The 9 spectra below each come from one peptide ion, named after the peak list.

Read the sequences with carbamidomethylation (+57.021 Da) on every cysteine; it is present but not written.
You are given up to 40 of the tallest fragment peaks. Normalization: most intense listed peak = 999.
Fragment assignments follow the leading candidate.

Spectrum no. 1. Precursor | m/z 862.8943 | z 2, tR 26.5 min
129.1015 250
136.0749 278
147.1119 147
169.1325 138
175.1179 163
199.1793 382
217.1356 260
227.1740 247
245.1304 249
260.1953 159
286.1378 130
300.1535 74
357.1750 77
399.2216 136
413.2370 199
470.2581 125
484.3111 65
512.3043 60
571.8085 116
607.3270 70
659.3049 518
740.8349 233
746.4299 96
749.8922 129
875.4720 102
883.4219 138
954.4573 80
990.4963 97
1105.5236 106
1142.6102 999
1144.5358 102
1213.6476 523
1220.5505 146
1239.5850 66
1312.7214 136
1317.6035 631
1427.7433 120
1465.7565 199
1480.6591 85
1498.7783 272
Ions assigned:
y1 175.1179
y6 746.4299
y7 875.4720
y8 990.4963
y9 1105.5236
y10 1220.5505
y11 1317.6035
y11 2+ 659.3049
y12 1480.6591
y12 2+ 740.8349
b2 245.1304
a2 217.1356
immonium Y 136.0749
Ranking:
1. LMYPDDDEAMLQKR | confident, 99%
Mods: none; Theoretical neutral mass: 1723.7909 Da; Matched intensity: 37%; Cleavages seen: 8 of 13; From protein: Ankyrin repeat and LEM domain-containing protein 2 (ANKLE2, Q86XL3); Organism: Homo sapiens; Order not shown by the fragments: L1-M2, A9-K13

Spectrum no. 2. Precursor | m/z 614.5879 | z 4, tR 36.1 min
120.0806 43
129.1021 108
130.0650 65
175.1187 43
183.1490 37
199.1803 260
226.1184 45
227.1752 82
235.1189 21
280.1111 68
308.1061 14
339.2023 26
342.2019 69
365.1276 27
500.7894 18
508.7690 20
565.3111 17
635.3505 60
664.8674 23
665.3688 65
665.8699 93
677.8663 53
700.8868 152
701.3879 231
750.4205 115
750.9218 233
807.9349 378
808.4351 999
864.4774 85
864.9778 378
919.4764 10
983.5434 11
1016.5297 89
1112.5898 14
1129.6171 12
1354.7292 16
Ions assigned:
y1 175.1187
y5 635.3505
y7 919.4764
y8 1016.5297
y8 2+ 508.7690
y9 1129.6171
y9 2+ 565.3111
y11 1354.7292
y11 2+ 677.8663
b2 308.1061
b3 365.1276
y9-NH3 1112.5898
a2 280.1111
immonium F 120.0806
Ranking:
1. CFGILTAKPIPQIPHFPVYTR | fairly confident, 90%
Mods: only the fixed ones; Theoretical neutral mass: 2454.3246 Da; Matched intensity: 12%; Cleavages seen: 8 of 20; From protein: Endoribonuclease Dicer (DICER1, Q9UPY3); Organism: Homo sapiens; Order not shown by the fragments: C1-F2, I4-I10, P11-Q12, H15-F16, P17-T20

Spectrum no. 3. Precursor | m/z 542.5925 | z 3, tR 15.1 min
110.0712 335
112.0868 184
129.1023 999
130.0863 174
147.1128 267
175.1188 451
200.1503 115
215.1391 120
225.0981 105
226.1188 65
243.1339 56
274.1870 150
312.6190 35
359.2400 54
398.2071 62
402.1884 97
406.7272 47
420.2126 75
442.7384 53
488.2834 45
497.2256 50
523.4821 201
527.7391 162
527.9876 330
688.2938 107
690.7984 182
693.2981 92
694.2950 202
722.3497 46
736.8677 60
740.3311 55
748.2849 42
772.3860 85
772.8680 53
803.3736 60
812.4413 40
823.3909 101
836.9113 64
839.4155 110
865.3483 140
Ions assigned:
y1 147.1128
y7 803.3736
b6 823.3909
b11 2+ 690.7984
b12 2+ 740.3311
y1-H2O 129.1023
y1-NH3 130.0863
immonium H 110.0712
immonium R-NH3 112.0868
Ranking:
1. CQLQRHPDCANVK | fairly confident, 90%
Mods: only the fixed ones; Theoretical neutral mass: 1624.7562 Da; Matched intensity: 42%; Cleavages seen: 3 of 12; From protein: E3 ubiquitin-protein ligase TRIP12 (TRIP12, Q14669); Organism: Homo sapiens; Order not shown by the fragments: C1-H6, P7-N11

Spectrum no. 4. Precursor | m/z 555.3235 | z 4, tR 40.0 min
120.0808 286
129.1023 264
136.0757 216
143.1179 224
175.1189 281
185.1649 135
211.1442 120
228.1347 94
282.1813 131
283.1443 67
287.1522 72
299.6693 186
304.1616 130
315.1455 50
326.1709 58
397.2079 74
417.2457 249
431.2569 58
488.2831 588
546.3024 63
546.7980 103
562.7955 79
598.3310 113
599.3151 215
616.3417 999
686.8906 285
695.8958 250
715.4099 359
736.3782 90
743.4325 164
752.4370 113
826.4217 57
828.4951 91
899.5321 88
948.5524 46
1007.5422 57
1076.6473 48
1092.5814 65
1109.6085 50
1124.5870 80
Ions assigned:
y1 175.1189
y2 304.1616
y3 417.2457
y4 488.2831
y5 616.3417
y6 715.4099
y7 828.4951
y8 899.5321
b2 315.1455
b10 1109.6085
b13 2+ 695.8958
b14 2+ 752.4370
y5-H2O 598.3310
y5-NH3 599.3151
y5-H2O 2+ 299.6693
b7-NH3 736.3782
b10-NH3 1092.5814
b10-H2O 2+ 546.3024
b10-NH3 2+ 546.7980
b13-H2O 2+ 686.8906
b14-H2O 2+ 743.4325
a2 287.1522
internal-PL 211.1442
internal-VQ 228.1347
internal-PLA 282.1813
internal-IDP 326.1709
internal-DPLA 397.2079
Ranking:
1. QWKGGPVKIDPLALVQAIER | confident, 99%
Mods: none; Theoretical neutral mass: 2217.2634 Da; Matched intensity: 76%; Cleavages seen: 10 of 19; From protein: E3 ubiquitin-protein ligase TRIP12 (TRIP12, Q14669); Organism: Homo sapiens; Order not shown by the fragments: Q1-W2, K3-D10, P11-L12

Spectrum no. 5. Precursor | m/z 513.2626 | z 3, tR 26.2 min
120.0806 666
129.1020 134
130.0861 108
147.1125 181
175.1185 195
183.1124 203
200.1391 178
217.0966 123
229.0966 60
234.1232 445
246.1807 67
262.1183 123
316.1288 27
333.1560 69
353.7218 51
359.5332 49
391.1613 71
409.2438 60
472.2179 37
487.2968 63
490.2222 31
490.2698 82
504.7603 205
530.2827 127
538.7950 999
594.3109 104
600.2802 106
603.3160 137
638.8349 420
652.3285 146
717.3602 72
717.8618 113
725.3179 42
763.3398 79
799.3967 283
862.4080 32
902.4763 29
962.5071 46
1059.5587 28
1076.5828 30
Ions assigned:
y1 175.1185
y5 2+ 353.7218
y8 2+ 490.2698
y9 1076.5828
y9 2+ 538.7950
y10 2+ 603.3160
y11 2+ 638.8349
b2 262.1183
b3 333.1560
y8-NH3 962.5071
y9-NH3 1059.5587
y9-NH3 2+ 530.2827
y10-H2O 2+ 594.3109
b3-NH3 316.1288
a2 234.1232
immonium F 120.0806
Ranking:
1. NFAEPGSEVYLRR | confident, 99%
Mods: none; Theoretical neutral mass: 1536.7685 Da; Matched intensity: 59%; Cleavages seen: 6 of 12; From protein: Glycogen debranching enzyme (AGL, P35573); Organism: Homo sapiens; Order not shown by the fragments: N1-F2, G6-E8, V9-R12

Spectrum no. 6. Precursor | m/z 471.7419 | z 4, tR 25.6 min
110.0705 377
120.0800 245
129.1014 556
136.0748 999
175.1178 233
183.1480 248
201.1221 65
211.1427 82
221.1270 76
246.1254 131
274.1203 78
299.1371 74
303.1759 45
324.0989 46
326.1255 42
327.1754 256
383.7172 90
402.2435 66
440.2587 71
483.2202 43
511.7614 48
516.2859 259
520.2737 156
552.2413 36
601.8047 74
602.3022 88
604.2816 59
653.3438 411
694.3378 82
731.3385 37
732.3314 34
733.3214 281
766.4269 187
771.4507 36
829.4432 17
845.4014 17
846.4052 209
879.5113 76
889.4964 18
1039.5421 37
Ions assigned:
y1 175.1178
y2 303.1759
y3 402.2435
y4 516.2859
y5 653.3438
y5 2+ 327.1754
y6 766.4269
y6 2+ 383.7172
y7 879.5113
y7 2+ 440.2587
y8 1039.5421
y8 2+ 520.2737
y9 2+ 601.8047
y8-NH3 2+ 511.7614
internal-CL-CO 246.1254
internal-CL 274.1203
internal-YC 324.0989
immonium H 110.0705
immonium Y 136.0748
y9 2+ isotope 602.3022
Ranking:
1. IKYYNYCLIHNVQR | confident, 99%
Mods: only the fixed ones; Theoretical neutral mass: 1882.9512 Da; Matched intensity: 62%; Cleavages seen: 9 of 13; From protein: Peptidyl-prolyl cis-trans isomerase-like 4 (PPIL4, Q8WUA2); Organism: Homo sapiens; Order not shown by the fragments: I1-N5

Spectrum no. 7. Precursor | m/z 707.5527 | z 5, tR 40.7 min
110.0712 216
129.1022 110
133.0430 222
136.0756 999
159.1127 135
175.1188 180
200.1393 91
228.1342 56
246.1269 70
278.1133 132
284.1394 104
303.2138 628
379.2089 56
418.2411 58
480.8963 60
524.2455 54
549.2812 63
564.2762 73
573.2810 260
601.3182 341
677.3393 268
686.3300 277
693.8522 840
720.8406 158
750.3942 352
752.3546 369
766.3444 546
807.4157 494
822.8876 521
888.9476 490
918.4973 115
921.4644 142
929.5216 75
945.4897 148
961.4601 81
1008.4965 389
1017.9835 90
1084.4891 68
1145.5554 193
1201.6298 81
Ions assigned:
y1 175.1188
y2 303.2138
y3 418.2411
y4 549.2812
y6 677.3393
y8 921.4644
y9 1008.4965
y10 1145.5554
y10 2+ 573.2810
y13 2+ 693.8522
y14 2+ 750.3942
y15 2+ 807.4157
y16 2+ 888.9476
y17 2+ 945.4897
b5 524.2455
b7 752.3546
b12 2+ 686.3300
b13 2+ 766.3444
b14 2+ 822.8876
b17 2+ 1017.9835
y10-H2O 2+ 564.2762
a2 159.1127
internal-NL-CO 200.1393
internal-NL 228.1342
internal-YN 278.1133
internal-GALH 379.2089
immonium H 110.0712
immonium C(cam) 133.0430
immonium Y 136.0756
Ranking:
1. SVAHEDIKYEQACILYNLGALHSMLGAMDKR | confident, 99%
Mods: only the fixed ones; Theoretical neutral mass: 3532.7265 Da; Matched intensity: 87%; Cleavages seen: 17 of 30; From protein: Tyrosine-protein phosphatase non-receptor type 23 (PTPN23, Q9H3S7); Organism: Homo sapiens; Order not shown by the fragments: S1-E5, D6-I7, K8-A12, G19-L21, M24-L25, G26-A27

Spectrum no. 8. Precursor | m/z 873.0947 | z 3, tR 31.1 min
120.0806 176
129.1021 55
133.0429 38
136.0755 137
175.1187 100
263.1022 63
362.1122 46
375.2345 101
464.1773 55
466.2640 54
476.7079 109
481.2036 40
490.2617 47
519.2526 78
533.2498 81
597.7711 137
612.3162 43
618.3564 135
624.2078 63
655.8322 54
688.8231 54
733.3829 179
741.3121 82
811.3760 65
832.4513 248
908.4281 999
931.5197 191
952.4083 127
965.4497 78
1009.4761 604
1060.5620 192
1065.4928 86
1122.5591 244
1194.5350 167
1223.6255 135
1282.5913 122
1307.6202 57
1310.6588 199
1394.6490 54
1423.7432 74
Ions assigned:
y1 175.1187
y3 375.2345
y4 490.2617
y5 618.3564
y6 733.3829
y7 832.4513
y8 931.5197
y8 2+ 466.2640
y9 1060.5620
y10 1223.6255
y10 2+ 612.3162
y11 1310.6588
y11 2+ 655.8322
y12 1423.7432
b5 741.3121
b7 952.4083
b7 2+ 476.7079
b8 1065.4928
b8 2+ 533.2498
b9 1194.5350
b9 2+ 597.7711
b10 1307.6202
b11 1394.6490
b11-H2O 2+ 688.8231
immonium F 120.0806
immonium C(cam) 133.0429
immonium Y 136.0755
Ranking:
1. FCNRYPNIELSYEVVDKDSIR | confident, 99%
Mods: only the fixed ones; Theoretical neutral mass: 2616.2642 Da; Matched intensity: 55%; Cleavages seen: 14 of 20; From protein: U5 small nuclear ribonucleoprotein 200 kDa helicase (SNRNP200, O75643); Organism: Homo sapiens; Order not shown by the fragments: F1-Y5, P6-N7, S19-I20

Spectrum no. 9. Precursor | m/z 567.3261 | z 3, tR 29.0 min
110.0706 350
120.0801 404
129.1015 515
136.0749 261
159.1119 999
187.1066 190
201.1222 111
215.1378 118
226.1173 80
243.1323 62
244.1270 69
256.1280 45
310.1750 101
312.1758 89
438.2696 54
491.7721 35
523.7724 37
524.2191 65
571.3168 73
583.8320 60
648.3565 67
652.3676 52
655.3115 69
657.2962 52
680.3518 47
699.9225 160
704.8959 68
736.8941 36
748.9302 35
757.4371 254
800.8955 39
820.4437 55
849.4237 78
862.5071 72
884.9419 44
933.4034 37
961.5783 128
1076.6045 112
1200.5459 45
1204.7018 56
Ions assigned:
y2 310.1750
y3 438.2696
y5 652.3676
y7 862.5071
y12 2+ 699.9225
y13 2+ 757.4371
b2 187.1066
y1-H2O 129.1015
y13-NH3 2+ 748.9302
a2 159.1119
internal-DK 244.1270
immonium Y 136.0749
Ranking:
1. SVDGPIRLPIVDKYK | fairly confident, 90%
Mods: none; Theoretical neutral mass: 1698.9669 Da; Matched intensity: 53%; Cleavages seen: 6 of 14; From protein: Eukaryotic peptide chain release factor GTP-binding subunit ERF3A (GSPT1, P15170); Organism: Homo sapiens; Order not shown by the fragments: S1-V2, G4-L8, P9-I10, V11-D12, Y14-K15

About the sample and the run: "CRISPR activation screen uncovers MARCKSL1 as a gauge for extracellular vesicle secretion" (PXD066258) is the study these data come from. Origin (species): Homo sapiens. Protein digestion was performed with trypsin. Ion dissociation was performed by HCD.